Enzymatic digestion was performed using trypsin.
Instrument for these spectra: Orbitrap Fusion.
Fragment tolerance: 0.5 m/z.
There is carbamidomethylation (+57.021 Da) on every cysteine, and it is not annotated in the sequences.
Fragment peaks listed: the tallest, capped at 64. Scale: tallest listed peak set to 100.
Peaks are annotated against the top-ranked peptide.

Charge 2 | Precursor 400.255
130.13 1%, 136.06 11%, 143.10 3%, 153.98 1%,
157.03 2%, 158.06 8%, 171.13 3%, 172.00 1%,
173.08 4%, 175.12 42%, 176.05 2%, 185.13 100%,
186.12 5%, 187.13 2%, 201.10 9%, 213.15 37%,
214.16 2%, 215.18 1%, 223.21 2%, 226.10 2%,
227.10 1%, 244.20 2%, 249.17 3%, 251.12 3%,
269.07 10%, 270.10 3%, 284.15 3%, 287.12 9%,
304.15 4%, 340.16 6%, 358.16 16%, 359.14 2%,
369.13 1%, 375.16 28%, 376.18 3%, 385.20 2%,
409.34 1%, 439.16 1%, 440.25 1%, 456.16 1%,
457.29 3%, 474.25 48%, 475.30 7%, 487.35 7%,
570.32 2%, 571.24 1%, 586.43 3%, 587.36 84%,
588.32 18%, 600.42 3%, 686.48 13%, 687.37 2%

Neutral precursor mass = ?
It is 798.495 Da, since (m/z − 1.00728) × 2 gives that value.

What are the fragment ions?
175.12 [y(1)] | 304.15 [y(2)] | 375.16 [y(3)] | 474.25 [y(4)] | 587.36 [y(5)] | 686.48 [y(6)] | 213.15 [b(2)] | 157.03 [y(1)-H2O] | 158.06 [y(1)-NH3] | 287.12 [y(2)-NH3] | 358.16 [y(3)-NH3] | 457.29 [y(4)-NH3] | 570.32 [y(5)-NH3] | 185.13 [a(2)] | 359.14 [y(3)-NH3 13C] | 376.18 [y(3) 13C] | 475.30 [y(4) 13C] | 588.32 [y(5) 13C] | 687.37 [y(6) 13C]

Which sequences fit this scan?
LVIVAER
Certainty: 99%

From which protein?
Long-chain-fatty-acid--AMP ligase FadD32 (fadD32, A0R618), residues 549 to 555; number of other genes with the same peptide: 2.